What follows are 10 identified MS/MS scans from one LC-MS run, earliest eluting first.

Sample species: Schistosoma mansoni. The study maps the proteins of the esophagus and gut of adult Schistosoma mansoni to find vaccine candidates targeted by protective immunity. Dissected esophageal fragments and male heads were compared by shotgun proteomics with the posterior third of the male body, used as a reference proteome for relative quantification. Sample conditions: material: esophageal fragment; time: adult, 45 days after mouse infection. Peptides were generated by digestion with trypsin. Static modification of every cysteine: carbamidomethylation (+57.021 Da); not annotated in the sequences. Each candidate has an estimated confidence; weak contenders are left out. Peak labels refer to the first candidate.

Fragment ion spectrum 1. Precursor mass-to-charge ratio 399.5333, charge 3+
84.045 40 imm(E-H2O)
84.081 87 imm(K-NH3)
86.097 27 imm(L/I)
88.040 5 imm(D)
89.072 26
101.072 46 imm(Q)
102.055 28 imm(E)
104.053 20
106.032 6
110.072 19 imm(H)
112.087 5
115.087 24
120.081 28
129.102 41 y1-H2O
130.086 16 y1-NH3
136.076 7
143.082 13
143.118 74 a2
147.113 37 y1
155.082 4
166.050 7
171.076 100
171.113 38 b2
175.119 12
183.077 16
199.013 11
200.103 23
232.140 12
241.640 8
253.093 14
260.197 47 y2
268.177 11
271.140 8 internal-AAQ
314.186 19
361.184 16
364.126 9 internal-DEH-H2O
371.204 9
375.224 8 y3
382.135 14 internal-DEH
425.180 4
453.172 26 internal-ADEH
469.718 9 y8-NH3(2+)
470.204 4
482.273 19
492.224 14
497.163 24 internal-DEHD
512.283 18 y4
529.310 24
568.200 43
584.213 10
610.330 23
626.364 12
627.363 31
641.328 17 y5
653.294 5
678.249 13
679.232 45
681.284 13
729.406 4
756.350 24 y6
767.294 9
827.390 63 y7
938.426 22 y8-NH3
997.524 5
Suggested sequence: VAAQADEHDIK (confidence 90%)
Precursor error: -4.4 ppm
Backbone bonds with an ion: 8 of 10
Protein's organism: Schistosoma mansoni
Measured neutral mass: 1195.578 Da

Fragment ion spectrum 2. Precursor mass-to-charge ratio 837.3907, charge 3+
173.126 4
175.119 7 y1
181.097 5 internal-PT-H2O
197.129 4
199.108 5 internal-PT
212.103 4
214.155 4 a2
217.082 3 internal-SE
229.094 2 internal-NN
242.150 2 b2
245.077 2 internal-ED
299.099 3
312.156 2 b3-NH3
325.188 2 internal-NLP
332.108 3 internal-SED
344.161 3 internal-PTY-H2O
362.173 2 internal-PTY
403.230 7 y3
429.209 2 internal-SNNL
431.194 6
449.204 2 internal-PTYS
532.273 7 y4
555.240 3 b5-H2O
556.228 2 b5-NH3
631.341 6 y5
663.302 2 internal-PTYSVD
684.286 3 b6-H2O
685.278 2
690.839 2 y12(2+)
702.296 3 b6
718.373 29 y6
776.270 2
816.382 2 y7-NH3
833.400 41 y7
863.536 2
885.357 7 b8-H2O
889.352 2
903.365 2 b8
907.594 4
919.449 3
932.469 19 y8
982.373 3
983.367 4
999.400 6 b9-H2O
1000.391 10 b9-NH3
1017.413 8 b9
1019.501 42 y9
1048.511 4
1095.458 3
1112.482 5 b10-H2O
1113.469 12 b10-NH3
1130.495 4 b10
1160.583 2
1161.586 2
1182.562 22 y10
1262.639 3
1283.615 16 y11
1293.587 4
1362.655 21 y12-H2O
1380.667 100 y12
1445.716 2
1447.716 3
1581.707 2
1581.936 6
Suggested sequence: QLSEDESNNLPTYSVDSVEVER (confidence 99%)
Precursor error: +1.9 ppm
Backbone bonds with an ion: 15 of 21
Protein's organism: Schistosoma mansoni
Measured neutral mass: 2509.150 Da

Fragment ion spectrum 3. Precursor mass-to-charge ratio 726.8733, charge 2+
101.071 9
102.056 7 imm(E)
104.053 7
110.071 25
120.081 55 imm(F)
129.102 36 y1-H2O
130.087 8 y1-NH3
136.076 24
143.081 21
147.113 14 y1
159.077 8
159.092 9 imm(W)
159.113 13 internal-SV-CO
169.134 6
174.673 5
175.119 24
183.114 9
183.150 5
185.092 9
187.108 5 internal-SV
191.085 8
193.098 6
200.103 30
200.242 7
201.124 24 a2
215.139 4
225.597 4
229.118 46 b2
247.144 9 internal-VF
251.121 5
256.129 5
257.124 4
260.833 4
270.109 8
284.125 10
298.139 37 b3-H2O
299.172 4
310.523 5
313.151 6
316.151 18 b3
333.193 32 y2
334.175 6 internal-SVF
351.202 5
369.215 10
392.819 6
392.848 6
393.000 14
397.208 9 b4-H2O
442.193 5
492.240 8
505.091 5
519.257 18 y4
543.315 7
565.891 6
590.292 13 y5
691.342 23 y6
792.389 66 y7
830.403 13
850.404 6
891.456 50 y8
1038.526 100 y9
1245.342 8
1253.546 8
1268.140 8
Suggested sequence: LDSVFVTTAGEWK (confidence 99%)
Precursor error: +1.7 ppm
Backbone bonds with an ion: 10 of 12
Protein's organism: Schistosoma mansoni
Measured neutral mass: 1451.732 Da

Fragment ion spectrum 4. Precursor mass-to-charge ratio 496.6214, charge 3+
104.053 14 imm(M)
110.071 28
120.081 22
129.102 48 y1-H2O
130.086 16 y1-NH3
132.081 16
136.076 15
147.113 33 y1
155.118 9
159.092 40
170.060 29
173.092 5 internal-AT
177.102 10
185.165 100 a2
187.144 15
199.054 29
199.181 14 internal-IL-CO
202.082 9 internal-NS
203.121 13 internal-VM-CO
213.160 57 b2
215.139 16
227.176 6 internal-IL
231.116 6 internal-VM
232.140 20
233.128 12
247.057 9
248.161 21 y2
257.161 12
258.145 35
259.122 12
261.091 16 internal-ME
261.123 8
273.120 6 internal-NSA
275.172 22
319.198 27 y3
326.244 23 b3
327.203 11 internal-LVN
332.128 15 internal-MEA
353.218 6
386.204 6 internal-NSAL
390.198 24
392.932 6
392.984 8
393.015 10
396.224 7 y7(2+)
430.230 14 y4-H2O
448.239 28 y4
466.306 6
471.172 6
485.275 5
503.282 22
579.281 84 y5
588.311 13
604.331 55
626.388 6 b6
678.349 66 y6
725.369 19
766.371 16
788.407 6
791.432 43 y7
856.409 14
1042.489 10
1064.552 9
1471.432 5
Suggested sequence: VILVNSALVMEATK (confidence 99%)
Precursor error: -0.4 ppm
Backbone bonds with an ion: 10 of 13
Measured neutral mass: 1486.842 Da
Apparently also in the isolation window: WPYWMHQLDGR, charge 3, m/z 496.90; its peaks: y2 232.140, y5 588.311, y6 725.369, y7 856.409, y8 1042.489

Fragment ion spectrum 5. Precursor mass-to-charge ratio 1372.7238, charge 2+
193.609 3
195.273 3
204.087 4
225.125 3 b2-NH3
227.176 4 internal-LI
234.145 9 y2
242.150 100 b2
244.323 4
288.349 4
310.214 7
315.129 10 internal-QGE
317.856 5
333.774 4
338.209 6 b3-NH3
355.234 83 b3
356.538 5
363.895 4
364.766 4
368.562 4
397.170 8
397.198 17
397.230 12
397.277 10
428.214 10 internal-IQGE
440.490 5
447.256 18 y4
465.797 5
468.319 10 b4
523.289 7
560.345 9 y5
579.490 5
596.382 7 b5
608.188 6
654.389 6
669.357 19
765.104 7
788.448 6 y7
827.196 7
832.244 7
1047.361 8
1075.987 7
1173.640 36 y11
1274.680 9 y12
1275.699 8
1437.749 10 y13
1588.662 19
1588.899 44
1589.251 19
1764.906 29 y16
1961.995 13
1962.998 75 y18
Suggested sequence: LQLIQGEPTPTEYTGTNIDLLNVSK (confidence 99%)
Precursor error: +1.8 ppm
Backbone bonds with an ion: 13 of 24
Measured neutral mass: 2743.433 Da

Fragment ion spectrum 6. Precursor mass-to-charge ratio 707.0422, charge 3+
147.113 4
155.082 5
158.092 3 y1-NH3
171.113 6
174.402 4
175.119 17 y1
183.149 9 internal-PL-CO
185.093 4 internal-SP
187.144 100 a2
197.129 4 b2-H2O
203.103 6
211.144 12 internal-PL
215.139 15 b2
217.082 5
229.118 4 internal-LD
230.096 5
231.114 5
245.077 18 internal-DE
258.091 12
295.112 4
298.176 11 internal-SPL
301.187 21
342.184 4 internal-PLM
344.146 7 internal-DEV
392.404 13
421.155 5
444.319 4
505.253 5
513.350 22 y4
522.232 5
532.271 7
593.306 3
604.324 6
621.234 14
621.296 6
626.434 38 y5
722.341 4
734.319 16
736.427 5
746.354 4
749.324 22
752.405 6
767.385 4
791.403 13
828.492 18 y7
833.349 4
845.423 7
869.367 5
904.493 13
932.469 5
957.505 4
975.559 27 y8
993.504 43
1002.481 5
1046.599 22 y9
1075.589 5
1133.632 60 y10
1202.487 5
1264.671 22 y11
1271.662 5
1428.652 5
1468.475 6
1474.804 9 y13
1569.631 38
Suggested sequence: TLDEVSPLMSAFSDIPIKR (confidence 99%)
Precursor error: +0.8 ppm
Backbone bonds with an ion: 10 of 18
Protein's organism: Schistosoma mansoni
Measured neutral mass: 2118.105 Da
Apparently also in the isolation window: SETEFHDINEIIHLGDIIGCSGSPGK, charge 4, m/z 707.09; its peaks: y1 147.113, b2 217.082, y3 301.187, y6 532.271, y8 749.324, b10 1202.487

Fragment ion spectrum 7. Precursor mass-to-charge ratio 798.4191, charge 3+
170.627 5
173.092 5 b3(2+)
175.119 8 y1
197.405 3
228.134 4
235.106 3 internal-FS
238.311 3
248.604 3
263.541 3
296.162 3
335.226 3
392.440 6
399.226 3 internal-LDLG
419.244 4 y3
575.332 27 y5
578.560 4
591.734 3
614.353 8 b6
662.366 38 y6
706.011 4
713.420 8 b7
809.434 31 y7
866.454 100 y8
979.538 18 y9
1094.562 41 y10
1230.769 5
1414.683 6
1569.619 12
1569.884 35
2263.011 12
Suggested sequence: TKDVGIVSAEDALDLGFSGVMLR (confidence 99%)
Precursor error: +1.9 ppm
Backbone bonds with an ion: 11 of 22
Measured neutral mass: 2392.235 Da

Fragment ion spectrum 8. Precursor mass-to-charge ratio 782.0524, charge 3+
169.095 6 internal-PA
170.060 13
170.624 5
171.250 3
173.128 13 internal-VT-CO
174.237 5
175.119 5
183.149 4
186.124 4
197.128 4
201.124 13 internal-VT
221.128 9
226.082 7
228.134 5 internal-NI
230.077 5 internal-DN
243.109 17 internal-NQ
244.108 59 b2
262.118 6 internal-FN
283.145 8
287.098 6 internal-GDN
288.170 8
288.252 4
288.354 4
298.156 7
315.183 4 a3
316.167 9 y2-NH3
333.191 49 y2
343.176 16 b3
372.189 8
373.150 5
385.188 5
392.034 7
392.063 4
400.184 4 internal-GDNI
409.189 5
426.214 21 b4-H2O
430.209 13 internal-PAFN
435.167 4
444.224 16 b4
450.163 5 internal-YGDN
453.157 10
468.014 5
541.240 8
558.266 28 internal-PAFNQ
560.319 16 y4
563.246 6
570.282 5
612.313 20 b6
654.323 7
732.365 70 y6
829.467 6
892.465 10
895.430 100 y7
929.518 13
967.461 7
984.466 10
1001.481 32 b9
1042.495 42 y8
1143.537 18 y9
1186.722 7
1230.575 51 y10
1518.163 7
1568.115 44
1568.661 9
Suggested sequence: WGVTPAFNQLSTFYGDNIWK (confidence 99%)
Precursor error: +1.3 ppm
Backbone bonds with an ion: 12 of 19
Protein's organism: Schistosoma mansoni
Measured neutral mass: 2343.135 Da

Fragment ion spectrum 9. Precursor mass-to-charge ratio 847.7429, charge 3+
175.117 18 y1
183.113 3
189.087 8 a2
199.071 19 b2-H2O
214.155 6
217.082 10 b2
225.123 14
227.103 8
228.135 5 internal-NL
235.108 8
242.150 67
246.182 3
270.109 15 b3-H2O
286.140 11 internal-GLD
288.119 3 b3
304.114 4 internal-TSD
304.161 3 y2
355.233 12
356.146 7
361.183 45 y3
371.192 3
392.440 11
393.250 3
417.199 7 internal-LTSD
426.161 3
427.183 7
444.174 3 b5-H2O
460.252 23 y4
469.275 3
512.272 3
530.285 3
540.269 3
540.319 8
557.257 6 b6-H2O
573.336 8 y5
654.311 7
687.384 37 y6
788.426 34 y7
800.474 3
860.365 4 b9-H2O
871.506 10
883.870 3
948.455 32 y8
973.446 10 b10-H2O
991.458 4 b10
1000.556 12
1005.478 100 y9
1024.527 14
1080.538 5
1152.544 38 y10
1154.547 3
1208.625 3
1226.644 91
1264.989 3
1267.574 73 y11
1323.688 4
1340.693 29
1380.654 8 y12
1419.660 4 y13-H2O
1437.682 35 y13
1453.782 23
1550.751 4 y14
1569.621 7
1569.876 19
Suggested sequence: DTASSLTSDLLGLDFGCTNLVGER (confidence 99%)
Precursor error: +0.2 ppm
Backbone bonds with an ion: 16 of 23
Measured neutral mass: 2540.207 Da

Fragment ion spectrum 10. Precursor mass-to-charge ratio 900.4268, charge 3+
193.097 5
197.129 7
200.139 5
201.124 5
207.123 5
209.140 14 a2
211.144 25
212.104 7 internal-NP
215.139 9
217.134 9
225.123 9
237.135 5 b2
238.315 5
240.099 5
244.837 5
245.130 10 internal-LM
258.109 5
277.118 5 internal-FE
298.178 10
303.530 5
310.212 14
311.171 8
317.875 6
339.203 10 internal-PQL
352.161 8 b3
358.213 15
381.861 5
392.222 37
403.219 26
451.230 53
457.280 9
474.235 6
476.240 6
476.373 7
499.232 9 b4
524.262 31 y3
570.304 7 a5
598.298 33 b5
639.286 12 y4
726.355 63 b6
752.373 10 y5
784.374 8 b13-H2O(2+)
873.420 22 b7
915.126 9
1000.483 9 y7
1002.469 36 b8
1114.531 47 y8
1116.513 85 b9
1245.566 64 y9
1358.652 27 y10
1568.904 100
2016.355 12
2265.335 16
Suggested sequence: HVDFVQFENPQLMNTFLDYWR (confidence 99%)
Precursor error: -2.0 ppm
Backbone bonds with an ion: 15 of 20
Protein's organism: Schistosoma mansoni
Measured neutral mass: 2698.259 Da